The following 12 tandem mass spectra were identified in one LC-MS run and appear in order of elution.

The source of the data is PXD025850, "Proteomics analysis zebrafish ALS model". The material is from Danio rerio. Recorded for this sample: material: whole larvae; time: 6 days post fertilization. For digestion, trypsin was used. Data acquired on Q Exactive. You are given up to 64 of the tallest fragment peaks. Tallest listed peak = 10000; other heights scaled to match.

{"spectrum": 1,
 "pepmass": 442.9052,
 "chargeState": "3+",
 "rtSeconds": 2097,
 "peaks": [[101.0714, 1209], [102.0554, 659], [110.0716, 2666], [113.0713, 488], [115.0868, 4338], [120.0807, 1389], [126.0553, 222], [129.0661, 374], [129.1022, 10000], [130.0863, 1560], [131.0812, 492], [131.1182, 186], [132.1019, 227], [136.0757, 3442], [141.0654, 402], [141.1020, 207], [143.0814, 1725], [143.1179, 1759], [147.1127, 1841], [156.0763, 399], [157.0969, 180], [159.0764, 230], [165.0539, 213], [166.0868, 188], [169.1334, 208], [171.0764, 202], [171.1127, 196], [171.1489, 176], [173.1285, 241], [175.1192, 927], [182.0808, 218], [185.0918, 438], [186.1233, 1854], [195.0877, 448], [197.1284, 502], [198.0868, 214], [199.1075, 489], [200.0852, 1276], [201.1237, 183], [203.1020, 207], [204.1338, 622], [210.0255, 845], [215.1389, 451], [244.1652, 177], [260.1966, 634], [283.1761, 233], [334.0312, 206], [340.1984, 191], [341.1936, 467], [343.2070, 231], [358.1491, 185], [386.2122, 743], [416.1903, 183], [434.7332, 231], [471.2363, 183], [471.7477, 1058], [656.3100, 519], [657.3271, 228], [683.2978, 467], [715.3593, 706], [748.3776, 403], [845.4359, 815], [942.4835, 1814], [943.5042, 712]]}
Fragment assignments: 147.1127 [y1 +K]; 260.1966 [y2 +I]; 748.3776 [y7]; 845.4359 [y8 +P]; 942.4835 [y9 +P]; 471.7477 [y9 2+]; 143.0814 [b2 +AA]; 129.1022 [y1-H2O]; 130.0863 [y1-NH3]; 115.0868 [a2]; 283.1761 [internal GKP]; 340.1984 [internal GGKP]; 102.0554 [immonium E]
Rank 1: AAGGKPPSTGNEIK
Chance of being right: 90%
Modifications: none

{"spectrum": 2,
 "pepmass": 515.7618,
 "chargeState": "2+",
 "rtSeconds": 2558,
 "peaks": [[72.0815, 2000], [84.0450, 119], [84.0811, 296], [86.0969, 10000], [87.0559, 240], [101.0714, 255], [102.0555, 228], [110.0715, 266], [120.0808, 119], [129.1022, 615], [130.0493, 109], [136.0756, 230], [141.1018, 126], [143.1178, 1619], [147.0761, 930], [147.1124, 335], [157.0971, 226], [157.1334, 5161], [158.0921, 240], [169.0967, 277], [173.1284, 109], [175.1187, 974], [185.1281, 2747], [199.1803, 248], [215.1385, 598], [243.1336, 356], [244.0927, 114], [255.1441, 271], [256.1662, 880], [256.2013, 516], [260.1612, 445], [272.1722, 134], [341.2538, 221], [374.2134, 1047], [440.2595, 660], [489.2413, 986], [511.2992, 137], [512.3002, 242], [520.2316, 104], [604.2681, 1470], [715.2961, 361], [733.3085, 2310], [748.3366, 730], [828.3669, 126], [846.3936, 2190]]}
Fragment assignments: 175.1187 [y1 +R]; 374.2134 [y3 +QA]; 489.2413 [y4 +D]; 604.2681 [y5 +D]; 733.3085 [y6 +E]; 846.3936 [y7 +I]; 185.1281 [b2 +AI]; 158.0921 [y1-NH3]; 715.2961 [y6-H2O]; 157.1334 [a2]; 215.1385 [internal IE-CO]; 243.1336 [internal IE]; 244.0927 [internal DQ]; 84.0450 [immonium E-H2O]; 86.0969 [immonium L/I]; 101.0714 [immonium Q]; 102.0555 [immonium E]
Rank 1: AIIEDDQAR
Chance of being right: 99%
Modifications: none

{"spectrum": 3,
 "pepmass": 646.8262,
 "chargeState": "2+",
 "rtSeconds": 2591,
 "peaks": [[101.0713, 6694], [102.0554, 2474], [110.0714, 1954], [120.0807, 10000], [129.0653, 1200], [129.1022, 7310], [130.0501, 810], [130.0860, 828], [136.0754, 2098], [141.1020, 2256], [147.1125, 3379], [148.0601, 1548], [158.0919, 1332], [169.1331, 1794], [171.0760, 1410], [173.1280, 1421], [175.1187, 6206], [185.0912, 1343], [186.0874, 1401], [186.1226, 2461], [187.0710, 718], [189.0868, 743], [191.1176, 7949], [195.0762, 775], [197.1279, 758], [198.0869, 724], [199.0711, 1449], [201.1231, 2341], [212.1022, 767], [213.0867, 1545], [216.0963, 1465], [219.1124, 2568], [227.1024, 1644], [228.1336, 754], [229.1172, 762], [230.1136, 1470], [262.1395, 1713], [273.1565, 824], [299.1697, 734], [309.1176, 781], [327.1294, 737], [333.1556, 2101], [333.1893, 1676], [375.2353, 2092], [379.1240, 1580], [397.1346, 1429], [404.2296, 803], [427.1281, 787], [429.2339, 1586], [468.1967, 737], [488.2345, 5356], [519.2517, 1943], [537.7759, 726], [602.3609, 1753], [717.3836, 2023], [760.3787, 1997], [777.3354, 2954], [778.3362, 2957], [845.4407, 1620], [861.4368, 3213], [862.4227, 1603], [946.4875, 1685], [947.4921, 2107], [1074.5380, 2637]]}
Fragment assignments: 147.1125 [y1 +K]; 262.1395 [y2 +D]; 488.2345 [y4 +PE]; 760.3787 [y7 +SGK]; 861.4368 [y8 +T]; 1074.5380 [y11 +GGV]; 537.7759 [y11 2+]; 219.1124 [b2 +AF]; 333.1556 [b4 +GG]; 129.1022 [y1-H2O]; 130.0860 [y1-NH3]; 191.1176 [a2]; 273.1565 [internal SGK]; 102.0554 [immonium E]; 120.0807 [immonium F]
Rank 1: AFGGVTSGKPEDK
Chance of being right: 99%
Modifications: none
Looks chimeric with: ESQTQDNITVR (2+), giving 175.1187 [y1]; 375.2353 [y3]; 602.3609 [y5]; 717.3836 [y6]; 845.4407 [y7]; 946.4875 [y8]

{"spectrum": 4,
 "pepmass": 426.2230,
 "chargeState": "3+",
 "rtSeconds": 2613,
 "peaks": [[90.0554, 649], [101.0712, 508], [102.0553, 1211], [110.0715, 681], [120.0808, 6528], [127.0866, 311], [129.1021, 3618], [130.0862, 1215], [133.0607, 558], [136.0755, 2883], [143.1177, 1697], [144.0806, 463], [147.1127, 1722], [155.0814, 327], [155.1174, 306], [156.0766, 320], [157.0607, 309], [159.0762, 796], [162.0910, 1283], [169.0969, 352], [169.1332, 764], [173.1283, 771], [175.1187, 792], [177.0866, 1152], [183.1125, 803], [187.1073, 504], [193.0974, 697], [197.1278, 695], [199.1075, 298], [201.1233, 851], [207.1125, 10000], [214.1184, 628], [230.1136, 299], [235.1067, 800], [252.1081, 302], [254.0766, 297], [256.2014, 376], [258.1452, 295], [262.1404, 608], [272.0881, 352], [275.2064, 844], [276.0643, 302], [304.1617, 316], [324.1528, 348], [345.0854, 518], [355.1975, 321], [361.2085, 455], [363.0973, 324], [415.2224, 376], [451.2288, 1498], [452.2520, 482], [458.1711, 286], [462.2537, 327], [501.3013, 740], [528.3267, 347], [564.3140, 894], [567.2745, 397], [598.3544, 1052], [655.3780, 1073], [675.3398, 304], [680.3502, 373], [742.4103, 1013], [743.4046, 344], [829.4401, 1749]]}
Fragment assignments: 147.1127 [y1 +K]; 275.2064 [y2 +K]; 501.3013 [y4 +PE]; 598.3544 [y5 +P]; 655.3780 [y6 +G]; 742.4103 [y7 +S]; 829.4401 [y8 +S]; 415.2224 [y8 2+]; 235.1067 [b2 +SF]; 129.1021 [y1-H2O]; 130.0862 [y1-NH3]; 207.1125 [a2]; 127.0866 [internal GP-CO]; 155.0814 [internal GP]; 169.0969 [internal VS-H2O]; 187.1073 [internal VS]; 214.1184 [internal GGV]; 258.1452 [internal EK]; 324.1528 [internal PPE]; 355.1975 [internal PEK]; 452.2520 [internal PPEK]; 102.0553 [immonium E]; 120.0808 [immonium F]
Rank 1: SFGGVSSGPPEKK
Chance of being right: 99%
Modifications: none

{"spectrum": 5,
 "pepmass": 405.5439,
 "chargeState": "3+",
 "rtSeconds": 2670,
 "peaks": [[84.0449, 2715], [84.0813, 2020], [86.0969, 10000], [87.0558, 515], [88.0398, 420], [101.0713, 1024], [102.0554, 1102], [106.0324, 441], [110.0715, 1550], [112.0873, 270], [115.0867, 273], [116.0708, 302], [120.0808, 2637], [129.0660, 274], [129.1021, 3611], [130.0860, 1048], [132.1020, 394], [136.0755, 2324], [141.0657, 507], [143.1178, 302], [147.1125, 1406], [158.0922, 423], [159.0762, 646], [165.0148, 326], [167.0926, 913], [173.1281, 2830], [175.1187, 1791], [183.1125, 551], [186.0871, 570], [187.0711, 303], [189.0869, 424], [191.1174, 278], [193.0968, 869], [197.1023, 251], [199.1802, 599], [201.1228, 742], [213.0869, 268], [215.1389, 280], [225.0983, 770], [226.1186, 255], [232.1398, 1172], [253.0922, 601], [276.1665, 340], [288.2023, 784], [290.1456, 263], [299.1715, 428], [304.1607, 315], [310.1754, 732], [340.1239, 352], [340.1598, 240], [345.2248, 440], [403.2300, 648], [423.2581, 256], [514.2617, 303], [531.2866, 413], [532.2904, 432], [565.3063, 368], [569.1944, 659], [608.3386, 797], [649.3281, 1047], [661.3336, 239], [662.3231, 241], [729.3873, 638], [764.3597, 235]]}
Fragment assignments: 147.1125 [y1 +K]; 310.1754 [y2 +Y]; 649.3281 [y5 +PQN]; 764.3597 [y6 +D]; 129.1021 [y1-H2O]; 130.0860 [y1-NH3]; 199.1802 [a2]; 340.1239 [internal SHD]; 340.1598 [internal PQN]; 84.0449 [immonium Q-NH3]; 84.0813 [immonium K-NH3]; 86.0969 [immonium L/I]; 87.0558 [immonium N]; 88.0398 [immonium D]; 101.0713 [immonium Q]; 110.0715 [immonium H]; 136.0755 [immonium Y]
Rank 1: LLSHDPQNYK
Chance of being right: 90%
Modifications: none

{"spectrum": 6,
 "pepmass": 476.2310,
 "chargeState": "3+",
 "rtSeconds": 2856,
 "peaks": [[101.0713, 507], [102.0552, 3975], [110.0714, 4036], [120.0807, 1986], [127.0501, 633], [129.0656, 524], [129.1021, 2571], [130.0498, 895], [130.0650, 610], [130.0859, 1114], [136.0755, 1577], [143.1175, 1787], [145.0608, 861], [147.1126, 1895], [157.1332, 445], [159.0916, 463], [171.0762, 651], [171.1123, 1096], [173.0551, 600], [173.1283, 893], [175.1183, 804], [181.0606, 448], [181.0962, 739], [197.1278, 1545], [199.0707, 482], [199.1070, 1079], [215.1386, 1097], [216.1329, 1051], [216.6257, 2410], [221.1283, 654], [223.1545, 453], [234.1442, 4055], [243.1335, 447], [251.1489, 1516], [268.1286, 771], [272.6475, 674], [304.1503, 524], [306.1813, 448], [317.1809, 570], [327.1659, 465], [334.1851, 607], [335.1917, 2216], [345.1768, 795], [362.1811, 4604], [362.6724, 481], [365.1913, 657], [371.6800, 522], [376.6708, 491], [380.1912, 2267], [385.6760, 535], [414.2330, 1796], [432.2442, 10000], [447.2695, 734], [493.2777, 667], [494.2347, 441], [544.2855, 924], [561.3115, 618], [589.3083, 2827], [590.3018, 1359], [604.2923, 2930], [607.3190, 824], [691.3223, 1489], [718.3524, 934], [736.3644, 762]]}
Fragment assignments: 147.1126 [y1 +K]; 234.1442 [y2 +S]; 335.1917 [y3 +T]; 432.2442 [y4 +P]; 216.6257 [y4 2+]; 604.2923 [y6 +GD]; 691.3223 [y7 +S]; 243.1335 [b2 +EI]; 380.1912 [b3 +H]; 493.2777 [b4 +L]; 607.3190 [b5 +N]; 736.3644 [b6 +E]; 129.1021 [y1-H2O]; 130.0859 [y1-NH3]; 216.1329 [y2-H2O]; 317.1809 [y3-H2O]; 159.0916 [y3-H2O 2+]; 414.2330 [y4-H2O]; 362.1811 [b3-H2O]; 589.3083 [b5-H2O]; 718.3524 [b6-H2O]; 102.0552 [a1]; 215.1386 [a2]; 127.0501 [internal SG-H2O]; 145.0608 [internal SG]; 171.1123 [internal PT-CO]; 173.0551 [internal GD]; 181.0962 [internal PT-H2O]; 199.1070 [internal PT]; 223.1545 [internal IH-CO]; 251.1489 [internal IH]; 365.1913 [internal HLN]; 494.2347 [internal HLNE]; 110.0714 [immonium H]
Rank 1: EIHLNESGDPTSK
Chance of being right: 99%
Modifications: none

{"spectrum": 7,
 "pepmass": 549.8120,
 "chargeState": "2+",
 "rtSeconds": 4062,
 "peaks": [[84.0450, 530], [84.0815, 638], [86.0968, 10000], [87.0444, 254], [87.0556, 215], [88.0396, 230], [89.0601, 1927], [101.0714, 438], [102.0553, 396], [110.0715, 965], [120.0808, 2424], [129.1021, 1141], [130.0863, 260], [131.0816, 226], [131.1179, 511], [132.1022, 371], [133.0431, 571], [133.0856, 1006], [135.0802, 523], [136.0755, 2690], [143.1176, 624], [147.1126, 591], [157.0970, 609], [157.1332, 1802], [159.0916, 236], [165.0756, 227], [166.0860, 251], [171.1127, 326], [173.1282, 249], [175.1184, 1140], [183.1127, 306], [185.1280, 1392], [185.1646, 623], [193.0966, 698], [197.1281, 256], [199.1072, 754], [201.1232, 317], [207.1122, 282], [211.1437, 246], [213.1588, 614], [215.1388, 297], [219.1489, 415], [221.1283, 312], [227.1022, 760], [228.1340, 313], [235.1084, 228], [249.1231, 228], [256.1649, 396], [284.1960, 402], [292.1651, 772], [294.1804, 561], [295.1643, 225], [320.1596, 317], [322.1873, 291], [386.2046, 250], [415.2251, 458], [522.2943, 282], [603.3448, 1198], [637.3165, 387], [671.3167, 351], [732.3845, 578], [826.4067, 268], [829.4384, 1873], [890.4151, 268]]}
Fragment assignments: 175.1184 [y1 +R]; 603.3448 [y5]; 732.3845 [y6 +E]; 829.4384 [y7 +P]; 415.2251 [y7 2+]; 157.0970 [b2 +VG]; 386.2046 [y3-NH3]; 129.1021 [a2]; 84.0450 [immonium E-H2O]; 86.0968 [immonium L/I]; 102.0553 [immonium E]
Rank 1: VGLPETVVER
Chance of being right: 99%
Modifications: none

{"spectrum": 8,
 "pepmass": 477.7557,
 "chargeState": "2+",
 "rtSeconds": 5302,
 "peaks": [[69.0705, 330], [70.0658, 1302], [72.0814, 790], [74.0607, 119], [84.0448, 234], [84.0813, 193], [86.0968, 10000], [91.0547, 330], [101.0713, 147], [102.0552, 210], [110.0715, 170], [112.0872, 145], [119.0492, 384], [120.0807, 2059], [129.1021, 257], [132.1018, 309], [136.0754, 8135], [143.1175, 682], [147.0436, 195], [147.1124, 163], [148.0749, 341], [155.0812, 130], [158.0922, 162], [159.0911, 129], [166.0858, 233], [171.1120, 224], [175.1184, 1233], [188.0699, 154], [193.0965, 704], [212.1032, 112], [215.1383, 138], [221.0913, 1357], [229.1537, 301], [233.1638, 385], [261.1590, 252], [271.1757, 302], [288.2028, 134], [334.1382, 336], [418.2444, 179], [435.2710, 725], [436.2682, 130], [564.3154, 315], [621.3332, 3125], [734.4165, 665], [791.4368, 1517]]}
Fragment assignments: 175.1184 [y1 +R]; 288.2028 [y2 +L]; 435.2710 [y3 +F]; 564.3154 [y4 +E]; 621.3332 [y5 +G]; 734.4165 [y6 +I]; 791.4368 [y7 +G]; 221.0913 [b2 +YG]; 158.0922 [y1-NH3]; 271.1757 [y2-NH3]; 418.2444 [y3-NH3]; 193.0965 [a2]; 143.1175 [internal GI-CO]; 171.1120 [internal GI]; 233.1638 [internal FL-CO]; 261.1590 [internal FL]; 334.1382 [internal GEF]; 84.0448 [immonium E-H2O]; 86.0968 [immonium L/I]; 102.0552 [immonium E]; 112.0872 [immonium R-NH3]; 120.0807 [immonium F]; 136.0754 [immonium Y]
Rank 1: YGIGEFLR
Chance of being right: 99%
Modifications: none

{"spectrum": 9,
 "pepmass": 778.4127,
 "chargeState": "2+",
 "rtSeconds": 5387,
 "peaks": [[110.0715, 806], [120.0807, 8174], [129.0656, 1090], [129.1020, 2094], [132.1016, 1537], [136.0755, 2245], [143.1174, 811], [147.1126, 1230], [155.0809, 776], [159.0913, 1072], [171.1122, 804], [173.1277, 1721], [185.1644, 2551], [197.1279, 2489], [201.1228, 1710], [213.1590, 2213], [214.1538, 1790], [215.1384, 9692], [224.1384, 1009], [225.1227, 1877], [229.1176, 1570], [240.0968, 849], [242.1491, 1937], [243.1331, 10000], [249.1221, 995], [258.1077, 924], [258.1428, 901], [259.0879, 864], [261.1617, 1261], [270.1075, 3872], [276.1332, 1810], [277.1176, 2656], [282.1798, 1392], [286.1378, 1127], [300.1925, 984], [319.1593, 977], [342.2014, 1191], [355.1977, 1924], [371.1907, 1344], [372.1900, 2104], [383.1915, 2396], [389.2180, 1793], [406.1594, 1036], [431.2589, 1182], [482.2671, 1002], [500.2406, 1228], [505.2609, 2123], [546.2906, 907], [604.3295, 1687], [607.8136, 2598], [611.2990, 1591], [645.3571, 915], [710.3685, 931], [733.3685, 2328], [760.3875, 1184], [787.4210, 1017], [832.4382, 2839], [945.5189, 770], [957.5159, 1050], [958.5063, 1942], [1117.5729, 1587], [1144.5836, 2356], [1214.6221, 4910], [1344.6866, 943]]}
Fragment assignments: 147.1126 [y1 +K]; 319.1593 [y3 +GD]; 505.2609 [y5 +SV]; 604.3295 [y6 +V]; 733.3685 [y7 +E]; 832.4382 [y8 +V]; 945.5189 [y9 +I]; 1117.5729 [y11 +GD]; 1214.6221 [y12 +P]; 607.8136 [y12 2+]; 243.1331 [b2 +EI]; 342.2014 [b3 +V]; 611.2990 [b6 +PGD]; 129.1020 [y1-H2O]; 225.1227 [b2-H2O]; 215.1384 [a2]; 270.1075 [internal PGD]; 286.1378 [internal GDI]; 383.1915 [internal PGDI]
Rank 1: EIVPGDIVEVSVGDK
Chance of being right: 99%
Modifications: none

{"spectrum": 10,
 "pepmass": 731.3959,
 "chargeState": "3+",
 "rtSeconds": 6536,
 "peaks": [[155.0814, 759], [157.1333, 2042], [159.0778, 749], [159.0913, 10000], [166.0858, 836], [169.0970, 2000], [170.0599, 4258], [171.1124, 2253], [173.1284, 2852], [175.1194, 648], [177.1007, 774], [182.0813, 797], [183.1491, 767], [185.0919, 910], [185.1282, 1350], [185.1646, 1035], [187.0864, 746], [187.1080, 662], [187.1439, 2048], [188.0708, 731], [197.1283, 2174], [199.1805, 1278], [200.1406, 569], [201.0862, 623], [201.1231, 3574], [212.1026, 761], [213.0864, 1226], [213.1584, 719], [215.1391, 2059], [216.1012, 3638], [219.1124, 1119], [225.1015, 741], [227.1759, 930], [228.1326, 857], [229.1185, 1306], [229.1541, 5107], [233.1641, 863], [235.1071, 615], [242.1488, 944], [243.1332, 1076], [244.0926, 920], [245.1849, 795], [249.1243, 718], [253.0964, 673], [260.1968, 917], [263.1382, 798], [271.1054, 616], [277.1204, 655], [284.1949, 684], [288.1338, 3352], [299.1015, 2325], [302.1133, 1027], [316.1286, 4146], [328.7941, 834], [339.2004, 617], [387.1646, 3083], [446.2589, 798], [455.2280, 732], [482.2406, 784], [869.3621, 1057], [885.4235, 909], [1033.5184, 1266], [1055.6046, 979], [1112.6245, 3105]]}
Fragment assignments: 260.1968 [y2 +LK]; 446.2589 [y4 +DA]; 1055.6046 [y10]; 1112.6245 [y11 +G]; 316.1286 [b2 +WE]; 387.1646 [b3 +A]; 482.2406 [b4-H2O]; 288.1338 [a2]; 212.1026 [internal GGP]; 284.1949 [internal AIV]; 159.0913 [immonium W]
Rank 1: WEAIVGSTHVGGPTQLLDALK
Chance of being right: 90%
Modifications: none

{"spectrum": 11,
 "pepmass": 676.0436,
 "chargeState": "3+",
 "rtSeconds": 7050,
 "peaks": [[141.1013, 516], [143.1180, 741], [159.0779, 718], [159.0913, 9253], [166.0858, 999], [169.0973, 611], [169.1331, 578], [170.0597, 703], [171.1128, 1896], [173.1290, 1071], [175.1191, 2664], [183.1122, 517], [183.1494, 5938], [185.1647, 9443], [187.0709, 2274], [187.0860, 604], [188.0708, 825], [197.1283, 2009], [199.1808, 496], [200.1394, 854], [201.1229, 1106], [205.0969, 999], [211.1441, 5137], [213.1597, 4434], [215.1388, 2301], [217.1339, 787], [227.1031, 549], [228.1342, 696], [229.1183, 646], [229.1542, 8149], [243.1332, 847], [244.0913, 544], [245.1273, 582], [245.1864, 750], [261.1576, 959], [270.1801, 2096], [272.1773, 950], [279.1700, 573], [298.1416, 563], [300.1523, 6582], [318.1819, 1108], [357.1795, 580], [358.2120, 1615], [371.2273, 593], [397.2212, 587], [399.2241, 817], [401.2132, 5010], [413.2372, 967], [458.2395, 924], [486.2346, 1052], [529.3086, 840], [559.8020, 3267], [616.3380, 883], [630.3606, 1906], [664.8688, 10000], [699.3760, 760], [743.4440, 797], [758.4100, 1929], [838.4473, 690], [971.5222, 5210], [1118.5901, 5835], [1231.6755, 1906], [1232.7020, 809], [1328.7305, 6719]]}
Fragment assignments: 175.1191 [y1 +R]; 401.2132 [y3 +PE]; 529.3086 [y4 +K]; 630.3606 [y5 +T]; 743.4440 [y6 +L]; 971.5222 [y9 +GGN]; 1118.5901 [y10 +F]; 559.8020 [y10 2+]; 1231.6755 [y11 +L]; 616.3380 [y11 2+]; 1328.7305 [y12 +P]; 664.8688 [y12 2+]; 213.1597 [b2 +VL]; 270.1801 [b3 +G]; 399.2241 [b4 +E]; 185.1647 [a2]; 371.2273 [a4]; 143.1180 [internal LG-CO]; 159.0779 [internal GE-CO]; 171.1128 [internal LG]; 183.1494 [internal PL-CO]; 187.0709 [internal GE]; 197.1283 [internal LT-H2O]; 200.1394 [internal NL-CO]; 205.0969 [internal FG]; 211.1441 [internal PL]; 215.1388 [internal LT]; 227.1031 [internal PE]; 228.1342 [internal NL]; 243.1332 [internal EL]; 261.1576 [internal LF]; 300.1523 [internal LGE]; 318.1819 [internal LFG]; 358.2120 [internal PLF]; 397.2212 [internal LWP]; 413.2372 [internal LGEL]; 486.2346 [internal GELW]; 159.0913 [immonium W]
Rank 1: VLGELWPLFGGNLTKPER
Chance of being right: 99%
Modifications: none

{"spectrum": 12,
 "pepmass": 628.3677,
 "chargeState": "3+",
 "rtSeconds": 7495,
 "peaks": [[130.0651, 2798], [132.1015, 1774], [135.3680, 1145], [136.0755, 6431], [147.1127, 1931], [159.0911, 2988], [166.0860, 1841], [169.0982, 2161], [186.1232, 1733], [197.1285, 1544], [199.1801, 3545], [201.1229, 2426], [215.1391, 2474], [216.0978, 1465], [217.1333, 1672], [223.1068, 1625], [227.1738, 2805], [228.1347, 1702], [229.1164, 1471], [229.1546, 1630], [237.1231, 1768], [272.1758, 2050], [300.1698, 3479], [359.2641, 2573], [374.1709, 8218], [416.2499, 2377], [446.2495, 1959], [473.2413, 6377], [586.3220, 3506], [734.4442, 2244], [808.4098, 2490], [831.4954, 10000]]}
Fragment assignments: 147.1127 [y1 +K]; 359.2641 [y3 +LV]; 734.4442 [y6 +FEV]; 831.4954 [y7 +P]; 416.2499 [y7 2+]; 227.1738 [b2 +LL]; 229.1546 [y2-NH3]; 808.4098 [b8-H2O]; 199.1801 [a2]; 374.1709 [internal PFE]; 473.2413 [internal PFEV]; 586.3220 [internal PFEVL]
Rank 1: LLNTADPTLIPFEVLVK
Chance of being right: 90%
Modifications: none